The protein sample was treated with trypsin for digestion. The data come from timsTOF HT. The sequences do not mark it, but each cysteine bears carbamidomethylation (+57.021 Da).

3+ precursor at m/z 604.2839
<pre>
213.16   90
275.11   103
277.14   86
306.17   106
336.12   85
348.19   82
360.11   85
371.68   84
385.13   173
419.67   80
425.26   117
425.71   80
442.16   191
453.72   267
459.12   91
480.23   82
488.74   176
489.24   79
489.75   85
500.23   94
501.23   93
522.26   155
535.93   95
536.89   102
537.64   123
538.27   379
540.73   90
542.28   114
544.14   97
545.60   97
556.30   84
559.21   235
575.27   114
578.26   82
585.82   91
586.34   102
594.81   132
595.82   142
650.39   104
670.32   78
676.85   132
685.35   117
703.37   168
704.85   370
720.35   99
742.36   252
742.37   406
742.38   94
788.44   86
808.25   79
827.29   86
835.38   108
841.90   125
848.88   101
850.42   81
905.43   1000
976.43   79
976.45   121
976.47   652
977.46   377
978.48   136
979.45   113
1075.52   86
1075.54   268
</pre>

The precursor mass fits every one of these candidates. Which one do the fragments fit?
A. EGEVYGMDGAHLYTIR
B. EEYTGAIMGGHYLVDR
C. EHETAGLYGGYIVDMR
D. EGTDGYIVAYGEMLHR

Option D.

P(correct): 0.99
Marked peaks:
- int DGY, 336.12
- y6^2+, 371.68
- b4-18, 385.13
- y3, 425.26
- b5-18, 442.16
- y8^2+, 488.74
- y9^2+, 538.27
- y4, 556.30
- y10^2+, 594.81
- y5, 685.35
- y12^2+, 704.85
- y6, 742.37
- b8, 835.38
- y7, 905.43
- y8, 976.47
- y9, 1075.54